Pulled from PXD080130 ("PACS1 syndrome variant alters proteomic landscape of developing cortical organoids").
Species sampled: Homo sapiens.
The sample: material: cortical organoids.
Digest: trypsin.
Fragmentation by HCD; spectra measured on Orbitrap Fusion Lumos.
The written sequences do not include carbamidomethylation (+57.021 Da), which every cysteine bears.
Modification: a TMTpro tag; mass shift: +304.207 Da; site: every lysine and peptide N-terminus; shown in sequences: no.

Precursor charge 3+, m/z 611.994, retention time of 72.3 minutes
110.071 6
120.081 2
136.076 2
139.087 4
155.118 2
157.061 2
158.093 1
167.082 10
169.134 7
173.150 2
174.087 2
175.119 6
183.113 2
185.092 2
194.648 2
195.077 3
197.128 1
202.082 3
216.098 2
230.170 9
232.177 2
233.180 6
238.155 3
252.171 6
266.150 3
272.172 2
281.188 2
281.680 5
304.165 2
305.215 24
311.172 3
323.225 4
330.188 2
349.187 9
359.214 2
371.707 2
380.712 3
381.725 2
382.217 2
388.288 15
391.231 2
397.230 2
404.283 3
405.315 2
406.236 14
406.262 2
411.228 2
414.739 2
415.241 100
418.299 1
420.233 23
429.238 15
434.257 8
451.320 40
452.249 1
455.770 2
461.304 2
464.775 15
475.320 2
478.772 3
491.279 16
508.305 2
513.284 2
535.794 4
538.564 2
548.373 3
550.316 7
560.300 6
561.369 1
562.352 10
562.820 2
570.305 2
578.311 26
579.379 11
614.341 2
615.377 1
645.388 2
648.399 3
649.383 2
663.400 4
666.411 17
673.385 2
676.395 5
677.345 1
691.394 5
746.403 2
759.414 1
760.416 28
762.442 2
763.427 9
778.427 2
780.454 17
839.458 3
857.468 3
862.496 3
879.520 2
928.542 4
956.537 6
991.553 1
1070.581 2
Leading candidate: EGSLS(+79.97)PVNSQK (confidence 99%)
Mods: phosphorylation on S5 | Elemental formula: C63[13C]14H131N16[15N]4O28P | Explained intensity: 42% | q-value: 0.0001 | From protein: E3 ubiquitin-protein ligase HECW1 (HECW1, Q76N89)
What each peak is: 281.680 y2-NH3++; 305.215 whole tag; 311.172 internal PVN; 381.725 y4-H2O++; 382.217 y4-NH3++; 406.262 a1; 434.257 b1; 451.320 y1; 491.279 b2; 550.316 a3; 560.300 b3-H2O; 561.369 y2-H2O; 562.352 y2-NH3; 578.311 b3; 579.379 y2; 648.399 y3-H2O; 649.383 y3-NH3; 663.400 a4; 666.411 y3; 673.385 b4-H2O; 691.394 b4; 760.416 b5-H3PO4; 762.442 y4-H2O; 763.427 y4-NH3; 780.454 y4; 857.468 b6-H3PO4; 862.496 y5-NH3; 879.520 y5; 956.537 b7-H3PO4; 1070.581 b8-H3PO4